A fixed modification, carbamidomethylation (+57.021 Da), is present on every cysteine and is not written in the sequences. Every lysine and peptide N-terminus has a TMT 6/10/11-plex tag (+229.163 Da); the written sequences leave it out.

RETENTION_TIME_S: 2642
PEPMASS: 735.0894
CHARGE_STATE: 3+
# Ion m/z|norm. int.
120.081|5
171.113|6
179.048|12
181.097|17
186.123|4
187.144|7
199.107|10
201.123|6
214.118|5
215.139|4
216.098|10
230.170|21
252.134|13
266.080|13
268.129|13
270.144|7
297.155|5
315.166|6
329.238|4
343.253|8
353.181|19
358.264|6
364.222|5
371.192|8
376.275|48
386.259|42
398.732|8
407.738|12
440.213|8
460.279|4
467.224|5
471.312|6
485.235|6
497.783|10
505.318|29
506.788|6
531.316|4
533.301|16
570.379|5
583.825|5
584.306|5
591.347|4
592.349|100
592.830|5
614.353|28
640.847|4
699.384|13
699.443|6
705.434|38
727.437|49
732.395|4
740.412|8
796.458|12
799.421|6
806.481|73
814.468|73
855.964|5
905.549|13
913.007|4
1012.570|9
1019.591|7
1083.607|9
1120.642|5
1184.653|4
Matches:
- GVPMISPTATNVTISEK 99%
PTMs: only the fixed ones; Chemical formula: C91[13C]8H169N21[15N]2O30S; Monoisotopic mass: 2202.2336 Da; Mass error: +5.8 ppm; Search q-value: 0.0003; Observed mass: 2202.246 Da
Fragment annotation: 171.113 is PT-28 internal, 181.097 is PT-18 internal, 186.123 is NV-28 internal, 187.144 is TI-28 internal, 199.107 is PT internal, 201.123 is IS internal, 214.118 is NV internal, 215.139 is TI internal, 216.098 is TN internal, 230.170 is tag ion, 252.134 is PTA-18 internal, 270.144 is PTA internal, 297.155 is TNV-18 internal, 315.166 is TNV internal, 358.264 is a2, 371.192 is PTAT internal, 376.275 is y1, 386.259 is b2, 485.235 is PTATN internal, 505.318 is y2, 584.306 is PTATNV internal, 592.349 is y3, 614.353 is b4, 699.443 is a5, 705.434 is y4, 727.437 is b5, 796.458 is b6-18, 806.481 is y5, 814.468 is b6, 905.549 is y6, 1012.570 is b8, 1019.591 is y7, 1083.607 is b9, 1120.642 is y8, 1184.653 is b10

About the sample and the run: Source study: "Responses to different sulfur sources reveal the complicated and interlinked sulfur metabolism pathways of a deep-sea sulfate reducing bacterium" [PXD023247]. Sampled organism(s): Oceanidesulfovibrio marinus. Recorded for this sample: run type: fraction series; strain: CS1; material: cells. The digesting enzyme was trypsin. MS/MS on Q Exactive Plus, fragmentation by HCD.